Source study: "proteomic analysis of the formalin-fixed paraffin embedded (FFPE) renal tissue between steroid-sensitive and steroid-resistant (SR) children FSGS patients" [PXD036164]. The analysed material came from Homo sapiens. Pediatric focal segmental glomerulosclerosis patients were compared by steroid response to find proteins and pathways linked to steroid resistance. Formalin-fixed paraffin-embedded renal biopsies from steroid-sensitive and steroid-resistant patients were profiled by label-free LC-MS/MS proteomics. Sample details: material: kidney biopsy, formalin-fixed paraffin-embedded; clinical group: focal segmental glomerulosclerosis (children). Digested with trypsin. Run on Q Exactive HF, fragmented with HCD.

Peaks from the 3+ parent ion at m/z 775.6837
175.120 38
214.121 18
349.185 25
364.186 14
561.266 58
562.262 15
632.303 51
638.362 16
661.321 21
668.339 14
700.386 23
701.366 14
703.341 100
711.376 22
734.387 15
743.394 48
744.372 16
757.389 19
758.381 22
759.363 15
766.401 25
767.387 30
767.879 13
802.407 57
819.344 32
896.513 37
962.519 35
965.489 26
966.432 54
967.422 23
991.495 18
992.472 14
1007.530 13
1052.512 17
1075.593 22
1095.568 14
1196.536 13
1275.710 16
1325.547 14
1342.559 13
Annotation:
| m/z | ion |
|---|---|
| 175.120 | y1 |
| 349.185 | y3 |
| 561.266 | y5 |
| 632.303 | y6 |
| 703.341 | y7 |
| 802.407 | y8 |
| 1052.512 | y10 |
| 819.344 | b7 |
| 1342.559 | b12-H2O |
Proposed peptide: AHQDFGYFYGSSYVAAPDSSR [high, 90%]
PTMs: none
Molecular formula: C105H141N27O34
Theoretical neutral mass: 2324.0134 Da
Error: +6.8 ppm
Cleavages seen: 8 of 20
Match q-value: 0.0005
Protein: Beta-ureidopropionase (UPB1, Q9UBR1)
Position in protein: 306-326
Protein's organism: Homo sapiens
Observed mass: 2324.029 Da